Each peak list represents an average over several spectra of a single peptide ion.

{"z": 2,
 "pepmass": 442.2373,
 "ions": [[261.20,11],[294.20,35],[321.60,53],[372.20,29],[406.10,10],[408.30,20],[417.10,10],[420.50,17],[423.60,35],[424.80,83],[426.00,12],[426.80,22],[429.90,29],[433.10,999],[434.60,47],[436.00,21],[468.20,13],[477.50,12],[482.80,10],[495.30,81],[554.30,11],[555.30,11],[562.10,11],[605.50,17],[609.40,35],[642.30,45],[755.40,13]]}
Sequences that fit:
1. QLFSNFK (99%)
Monoisotopic mass: 882.4600 Da
Matched intensity: 73%
Protein: Endocytosis protein end4 (end4, Q9P6L5)
Residues the ladder does not order: Q1-L2, S4-N5, F6-K7
Fragment assignments: 294.20 y2, 321.60 y5++, 372.20 b3-NH3, 433.10 prec-H2O++, 495.30 y4, 642.30 y5

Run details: The sample originates from Schizosaccharomyces pombe. Ion dissociation was performed by CID. Fragment masses are of low resolution, good to about 0.5 m/z.